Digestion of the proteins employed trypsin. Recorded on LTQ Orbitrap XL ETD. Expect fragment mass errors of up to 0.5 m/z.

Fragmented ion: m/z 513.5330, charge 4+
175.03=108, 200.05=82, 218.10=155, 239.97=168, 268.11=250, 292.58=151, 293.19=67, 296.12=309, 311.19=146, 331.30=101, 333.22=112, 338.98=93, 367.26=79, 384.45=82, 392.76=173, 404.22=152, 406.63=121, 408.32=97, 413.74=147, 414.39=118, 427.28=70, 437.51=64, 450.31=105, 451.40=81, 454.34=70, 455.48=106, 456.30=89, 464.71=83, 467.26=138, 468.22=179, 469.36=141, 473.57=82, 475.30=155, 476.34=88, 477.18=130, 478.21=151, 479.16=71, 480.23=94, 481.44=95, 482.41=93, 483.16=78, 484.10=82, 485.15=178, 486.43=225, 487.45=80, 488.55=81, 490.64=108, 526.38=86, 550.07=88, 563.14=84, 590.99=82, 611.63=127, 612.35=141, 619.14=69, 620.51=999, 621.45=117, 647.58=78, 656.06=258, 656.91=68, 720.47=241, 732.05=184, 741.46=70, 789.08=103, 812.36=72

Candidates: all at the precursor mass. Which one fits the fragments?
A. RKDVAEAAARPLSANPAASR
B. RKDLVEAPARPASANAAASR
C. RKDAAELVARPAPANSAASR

Option B.

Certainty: very strong, 99%
Peak labels: y1+ (175.03) | y3+ (333.22) | y4+ (404.22) | b8++ (455.48) | y5+ (475.30) | b5+ (612.35) | y13++ (620.51) | y14++ (656.06) | y15++ (720.47) | b14++ (732.05) | b6+ (741.46) | b15++ (789.08) | b7+ (812.36)